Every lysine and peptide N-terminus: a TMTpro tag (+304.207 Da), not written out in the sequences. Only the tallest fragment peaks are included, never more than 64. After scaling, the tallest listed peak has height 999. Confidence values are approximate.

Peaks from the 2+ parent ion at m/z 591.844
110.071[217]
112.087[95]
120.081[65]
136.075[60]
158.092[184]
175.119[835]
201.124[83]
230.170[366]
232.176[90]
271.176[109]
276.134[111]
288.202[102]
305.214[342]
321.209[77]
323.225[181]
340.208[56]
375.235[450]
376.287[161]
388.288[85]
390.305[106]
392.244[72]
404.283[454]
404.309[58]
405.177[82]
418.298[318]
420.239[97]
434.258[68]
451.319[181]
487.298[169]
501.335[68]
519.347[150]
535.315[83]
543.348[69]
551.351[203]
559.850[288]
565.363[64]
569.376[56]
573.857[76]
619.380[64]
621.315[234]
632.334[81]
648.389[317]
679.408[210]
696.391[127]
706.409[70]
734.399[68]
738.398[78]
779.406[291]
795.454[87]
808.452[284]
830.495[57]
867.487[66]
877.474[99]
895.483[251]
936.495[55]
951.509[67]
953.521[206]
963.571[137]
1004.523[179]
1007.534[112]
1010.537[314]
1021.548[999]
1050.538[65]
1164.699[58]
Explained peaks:
y1 +R	175.119
y2 +L	288.202
y3 +S	375.235
y5 +QE	632.334
y6 +F	779.406
b1 +V	404.283
b2 +F	551.351
b3 +Q	679.408
b4 +E	808.452
b5 +S	895.483
y1-NH3	158.092
y2-NH3	271.176
b5-H2O	877.474
a1	376.287
a5	867.487
FQE internal	405.177
imm. R-NH3	112.087
imm. F	120.081
tag ion	305.214
Ranked matches:
1. VFQESLR, probability 0.65
2. VFQESIR, probability 0.30
The sequence fits with Ile and with Leu.
Measured neutral mass: 1181.673 Da

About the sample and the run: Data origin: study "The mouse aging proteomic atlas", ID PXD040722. Sample origin: Mus musculus. Experimental condition: strain: C57BL/6J; genotype: wild type; mixed in run: ages 6, 15, 24 and 30 months. Enzyme: trypsin. Spectrometer: Orbitrap Fusion Lumos.